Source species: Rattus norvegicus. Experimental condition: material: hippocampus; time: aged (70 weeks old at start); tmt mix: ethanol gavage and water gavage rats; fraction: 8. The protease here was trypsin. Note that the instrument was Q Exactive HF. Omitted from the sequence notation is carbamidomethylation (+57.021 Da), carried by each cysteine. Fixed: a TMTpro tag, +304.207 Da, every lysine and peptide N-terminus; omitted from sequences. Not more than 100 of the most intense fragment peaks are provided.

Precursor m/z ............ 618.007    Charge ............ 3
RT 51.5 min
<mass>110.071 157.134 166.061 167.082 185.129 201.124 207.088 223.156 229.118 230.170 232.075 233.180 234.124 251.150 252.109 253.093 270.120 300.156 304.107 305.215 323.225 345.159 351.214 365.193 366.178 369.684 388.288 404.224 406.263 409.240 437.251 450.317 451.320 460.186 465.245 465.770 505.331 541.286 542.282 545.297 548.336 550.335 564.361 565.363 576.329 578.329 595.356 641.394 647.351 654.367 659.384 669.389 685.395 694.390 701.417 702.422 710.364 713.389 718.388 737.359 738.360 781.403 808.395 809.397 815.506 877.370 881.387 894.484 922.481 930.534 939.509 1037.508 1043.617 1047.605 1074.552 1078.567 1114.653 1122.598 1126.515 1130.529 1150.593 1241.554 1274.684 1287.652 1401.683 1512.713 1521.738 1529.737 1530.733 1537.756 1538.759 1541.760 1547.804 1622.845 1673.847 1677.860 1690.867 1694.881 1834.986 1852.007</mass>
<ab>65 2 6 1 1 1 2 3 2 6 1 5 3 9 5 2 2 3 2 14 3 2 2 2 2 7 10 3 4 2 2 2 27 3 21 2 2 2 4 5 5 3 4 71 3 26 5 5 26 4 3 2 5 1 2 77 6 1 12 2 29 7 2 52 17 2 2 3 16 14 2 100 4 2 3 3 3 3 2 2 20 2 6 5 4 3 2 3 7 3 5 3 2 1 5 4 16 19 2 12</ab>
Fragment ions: [(451.320, "y1"), (565.363, "y2"), (702.422, "y3"), (815.506, "y4"), (930.534, "y5"), (465.770, "y5(2+)"), (1043.617, "y6"), (1114.653, "y7"), (1274.684, "y8"), (694.390, "y9(2+)"), (465.245, "b1"), (578.329, "b2"), (738.360, "b3"), (809.397, "b4"), (922.481, "b5"), (1037.508, "b6"), (1150.593, "b7"), (1287.652, "b8"), (1401.683, "b9"), (548.336, "y2-NH3"), (685.395, "y3-NH3"), (437.251, "a1"), (550.335, "a2"), (710.364, "a3"), (781.403, "a4"), (894.484, "a5"), (1122.598, "a7"), (1852.007, "prec"), (157.134, "AI-CO internal"), (185.129, "AI internal"), (201.124, "ID-CO internal"), (223.156, "IH-CO internal"), (229.118, "ID internal"), (232.075, "CA internal"), (251.150, "IH internal"), (252.109, "HN internal"), (300.156, "AID internal"), (345.159, "LCA internal"), (365.193, "IHN internal"), (366.178, "DIH internal"), (460.186, "CAID internal"), (110.071, "Imm-H"), (305.215, "intact tag")]
Potential peptides: {"CLCAIDIHNK": 0.99}
Modifications: only the fixed ones; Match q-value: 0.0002; Order taken from the database: none